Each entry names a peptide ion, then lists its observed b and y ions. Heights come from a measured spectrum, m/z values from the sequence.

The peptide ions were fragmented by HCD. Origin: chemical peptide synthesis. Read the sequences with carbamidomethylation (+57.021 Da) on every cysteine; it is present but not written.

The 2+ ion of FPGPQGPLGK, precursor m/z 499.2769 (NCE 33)
147.113 [7] y1; 204.134 [19] y2; 245.128 [8] b2; 302.150 [4] b3; 317.218 [2] y3; 348.706 [20] y7(2+);
377.216 [4] y8(2+); 414.271 [8] y4; 425.743 [100] y9(2+); 471.293 [22] y5; 584.283 [4] b6; 599.351 [4] y6;
696.404 [19] y7; 753.425 [54] y8; 794.420 [3] b8; 850.478 [14] y9

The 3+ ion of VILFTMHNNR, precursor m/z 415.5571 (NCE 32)
175.119 [21] y1; 213.160 [20] b2; 270.635 [39] y4(2+); 289.162 [6] y2; 336.156 [22] y5(2+); 386.680 [35] y6(2+);
403.205 [34] y3; 460.214 [43] y7(2+); 516.756 [20] y8(2+); 540.264 [75] y4; 573.298 [3] y9(2+); 671.304 [50] y5;
772.352 [100] y6; 919.420 [38] y7; 1032.504 [4] y8

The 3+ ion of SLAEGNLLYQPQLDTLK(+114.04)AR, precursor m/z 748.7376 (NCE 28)
175.119 [7] y1; 201.123 [63] b2; 246.156 [11] y2; 272.160 [26] b3; 351.716 [1] y5(2+); 401.203 [8] b4;
409.230 [1] y6(2+); 458.225 [3] b5; 465.772 [2] y7(2+); 488.294 [19] y3; 529.801 [2] y8(2+); 572.267 [5] b6;
578.328 [99] y9(2+); 601.378 [10] y4; 642.357 [5] y10(2+); 685.352 [16] b7; 702.426 [23] y5; 723.889 [6] y11(2+);
780.431 [14] y12(2+); 798.436 [9] b8; 817.453 [40] y6; 836.973 [3] y13(2+); 893.994 [2] y14(2+); 922.505 [5] y15(2+);
930.537 [30] y7; 961.499 [4] b9; 987.026 [3] y16(2+); 1022.545 [7] y17(2+); 1058.595 [7] y8; 1089.557 [4] b10;
1155.648 [100] y9; 1283.707 [13] y10; 1446.770 [14] y11; 1559.854 [2] y12

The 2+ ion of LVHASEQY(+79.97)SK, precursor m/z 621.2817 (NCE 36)
147.113 [8] y1; 213.160 [3] b2; 234.145 [11] y2; 350.219 [41] b3; 421.256 [6] b4; 477.174 [19] y3;
515.206 [100] y8(2+); 564.740 [6] y9(2+); 605.233 [9] y4; 637.330 [1] b6; 734.276 [5] y5; 765.389 [3] b7;
821.308 [54] y6; 892.345 [65] y7; 1029.404 [16] y8